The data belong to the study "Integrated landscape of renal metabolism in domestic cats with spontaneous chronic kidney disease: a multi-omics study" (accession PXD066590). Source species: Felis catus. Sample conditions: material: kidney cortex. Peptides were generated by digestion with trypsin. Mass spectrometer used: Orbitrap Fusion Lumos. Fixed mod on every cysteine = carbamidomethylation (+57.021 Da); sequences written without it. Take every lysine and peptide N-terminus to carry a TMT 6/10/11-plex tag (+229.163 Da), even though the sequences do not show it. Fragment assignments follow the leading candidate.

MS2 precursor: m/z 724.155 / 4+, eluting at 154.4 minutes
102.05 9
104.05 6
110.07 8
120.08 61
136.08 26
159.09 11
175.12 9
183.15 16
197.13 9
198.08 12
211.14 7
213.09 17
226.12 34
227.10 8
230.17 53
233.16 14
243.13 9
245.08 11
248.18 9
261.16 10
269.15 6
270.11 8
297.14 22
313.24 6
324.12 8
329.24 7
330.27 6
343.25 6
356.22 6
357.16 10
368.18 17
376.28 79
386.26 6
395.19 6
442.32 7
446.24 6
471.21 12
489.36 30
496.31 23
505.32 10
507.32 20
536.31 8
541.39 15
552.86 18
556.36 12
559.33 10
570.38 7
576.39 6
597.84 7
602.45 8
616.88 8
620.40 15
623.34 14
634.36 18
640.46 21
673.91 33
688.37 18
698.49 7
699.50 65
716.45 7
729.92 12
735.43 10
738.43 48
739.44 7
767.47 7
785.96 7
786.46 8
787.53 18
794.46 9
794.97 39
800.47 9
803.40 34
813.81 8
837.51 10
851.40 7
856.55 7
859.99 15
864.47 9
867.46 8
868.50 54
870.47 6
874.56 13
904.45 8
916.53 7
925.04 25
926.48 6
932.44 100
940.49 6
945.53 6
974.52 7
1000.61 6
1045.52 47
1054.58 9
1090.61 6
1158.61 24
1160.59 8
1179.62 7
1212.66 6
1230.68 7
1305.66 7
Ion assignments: 376.28 = y1 +K; 505.32 = y2 +E; 634.36 = y3 +E; 496.31 = y4++ +K; 552.86 = y5++ +L; 616.88 = y6++ +Q; 673.91 = y7++ +N; 738.43 = y8++ +E; 794.97 = y9++ +L; 868.50 = y10++ +F; 925.04 = y11++ +L; 446.24 = b2 +SE; 559.33 = b3 +L; 688.37 = b4 +E; 803.40 = b5 +D; 932.44 = b6 +E; 1045.52 = b7 +I; 1158.61 = b8 +L; 1305.66 = b9 +F; 729.92 = y8-NH3++; 785.96 = y9-H2O++; 786.46 = y9-NH3++; 859.99 = y10-NH3++; 916.53 = y11-NH3++; 904.45 = a6; 233.16 = LF-CO internal; 243.13 = EL internal; 245.08 = ED internal; 261.16 = LF internal; 356.22 = EIL internal; 102.05 = immonium E; 120.08 = immonium F; 230.17 = whole tag
Best candidate: SELEDEILFLENQLKEEK (prob. 99%)
Elemental formula: C121[13C]12H216N25[15N]3O42
Protein match: SH3 domain-containing protein (MIA2, A0ABI7WZ61)
Residues: 745-762
Protein's organism: Felis catus
Measured neutral mass: 2892.591 Da
Residues whose order the peaks leave open: S1-E2